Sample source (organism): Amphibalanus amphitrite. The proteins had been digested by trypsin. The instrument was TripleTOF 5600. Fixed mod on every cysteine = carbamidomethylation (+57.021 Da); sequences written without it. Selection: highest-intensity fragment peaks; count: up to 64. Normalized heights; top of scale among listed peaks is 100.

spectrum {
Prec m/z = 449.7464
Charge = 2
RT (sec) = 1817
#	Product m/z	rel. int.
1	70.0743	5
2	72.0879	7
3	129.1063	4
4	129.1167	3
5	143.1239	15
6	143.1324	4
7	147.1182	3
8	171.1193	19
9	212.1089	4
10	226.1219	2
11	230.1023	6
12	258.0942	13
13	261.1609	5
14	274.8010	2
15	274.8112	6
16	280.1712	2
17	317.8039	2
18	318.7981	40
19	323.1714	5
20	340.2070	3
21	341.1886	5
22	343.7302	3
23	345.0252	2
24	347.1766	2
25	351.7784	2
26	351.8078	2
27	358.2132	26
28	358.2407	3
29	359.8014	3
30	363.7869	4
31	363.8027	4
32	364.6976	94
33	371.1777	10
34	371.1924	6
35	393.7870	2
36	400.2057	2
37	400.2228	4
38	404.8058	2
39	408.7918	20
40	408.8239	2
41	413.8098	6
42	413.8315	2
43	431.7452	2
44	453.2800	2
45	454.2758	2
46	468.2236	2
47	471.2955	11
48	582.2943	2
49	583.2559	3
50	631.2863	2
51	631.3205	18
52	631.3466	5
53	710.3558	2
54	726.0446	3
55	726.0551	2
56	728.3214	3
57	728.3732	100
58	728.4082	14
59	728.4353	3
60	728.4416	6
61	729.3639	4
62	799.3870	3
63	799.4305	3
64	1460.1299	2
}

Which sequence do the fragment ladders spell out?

Precursor m/z = 449.7464, charge = 2+, neutral mass = 897.478 Da.

Starting from water plus a proton (19.018), the y series reads from the C-terminus:
y1 147.1182: +128.1004 = K
y2 261.1609: +114.0427 = N
y3 358.2132: +97.0523 = P
y4 471.2955: +113.0823 = L/I
y5 631.3205: +160.0250 = C(+57.02)
y6 728.3732: +97.0527 = P
The gap from the last y ion to the whole peptide (MH+) is 170.11, which corresponds to perhaps A + V, or G + L/I (order unknown)

Reading, N- to C-terminus: {170.11}PCLPNK (unresolved stretches are given as masses). I and L are not distinguished.

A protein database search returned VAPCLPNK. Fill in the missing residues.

- VA: calculated 170.106, observed 170.11
Total: 897.474 Da calculated, 897.478 Da from the precursor.

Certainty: 99%
Identified fragments: 147.1182 = y1 +K, 261.1609 = y2 +N, 358.2132 = y3 +P, 471.2955 = y4 +L, 631.3205 = y5 +C, 728.3732 = y6 +P, 364.6976 = y6^2, 799.4305 = y7 +A, 400.2057 = y7^2, 171.1193 = b2 +VA, 129.1063 = y1-H2O, 340.2070 = y3-H2O, 341.1886 = y3-NH3, 454.2758 = y4-NH3, 143.1239 = a2, 212.1089 = int(PN), 230.1023 = int(PC-CO), 258.0942 = int(PC), 371.1777 = int(PCL)